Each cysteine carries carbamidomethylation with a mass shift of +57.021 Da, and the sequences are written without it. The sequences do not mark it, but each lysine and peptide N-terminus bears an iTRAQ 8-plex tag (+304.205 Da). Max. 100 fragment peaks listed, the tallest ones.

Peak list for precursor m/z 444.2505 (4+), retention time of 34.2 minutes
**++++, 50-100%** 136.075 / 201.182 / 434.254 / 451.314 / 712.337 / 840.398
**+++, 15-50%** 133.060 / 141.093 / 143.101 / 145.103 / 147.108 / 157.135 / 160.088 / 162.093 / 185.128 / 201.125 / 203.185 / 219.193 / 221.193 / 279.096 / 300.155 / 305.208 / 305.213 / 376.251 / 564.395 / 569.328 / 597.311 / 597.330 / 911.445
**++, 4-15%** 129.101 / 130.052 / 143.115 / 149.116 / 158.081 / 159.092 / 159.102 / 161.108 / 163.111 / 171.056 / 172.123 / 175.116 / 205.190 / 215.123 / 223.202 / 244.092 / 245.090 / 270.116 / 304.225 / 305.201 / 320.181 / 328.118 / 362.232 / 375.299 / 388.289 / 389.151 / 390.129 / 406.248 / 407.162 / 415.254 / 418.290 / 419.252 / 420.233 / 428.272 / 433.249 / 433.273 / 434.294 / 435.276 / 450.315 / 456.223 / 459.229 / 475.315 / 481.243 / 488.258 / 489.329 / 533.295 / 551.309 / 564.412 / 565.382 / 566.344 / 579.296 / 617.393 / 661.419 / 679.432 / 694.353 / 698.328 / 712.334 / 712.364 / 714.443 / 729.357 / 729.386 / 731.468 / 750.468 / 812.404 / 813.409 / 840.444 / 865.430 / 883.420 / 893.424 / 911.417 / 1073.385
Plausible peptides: {"EYDQALADLK": 0.99}
Modified residues: only the fixed ones | Monoisotopic mass: 1772.9770 Da | Precursor error: -2.3 ppm | Observed mass: 1772.973 Da
Peak assignments: immonium Y 136.075, LAD internal 300.155, whole tag 305.208, b1 434.254, y1-NH3 434.294, y1 451.314, y2 564.395, a2 569.328, b2-H2O 579.296, b2 597.311, y3-H2O 661.419, y3 679.432, b3 712.337, y4 750.468, a4 812.404, b4 840.398, b5-H2O 893.424, b5 911.445

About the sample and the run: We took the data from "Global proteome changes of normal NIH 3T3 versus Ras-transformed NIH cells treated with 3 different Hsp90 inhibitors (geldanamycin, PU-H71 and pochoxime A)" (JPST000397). Biological source: Mus musculus. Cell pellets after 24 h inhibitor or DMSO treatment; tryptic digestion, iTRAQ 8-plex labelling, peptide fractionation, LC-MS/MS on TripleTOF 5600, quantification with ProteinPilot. The sample: material: cultured fibroblast cells; time: 24 h treatment; medium: DMEM with 10% fetal bovine serum; mixed in run: normal NIH-3T3 and Ras-transformed NIH-3T3 cells treated with vehicle (DMSO), geldanamycin, PU-H71 or pochoxime A. Proteins were digested with trypsin. Instrument = TripleTOF 5600.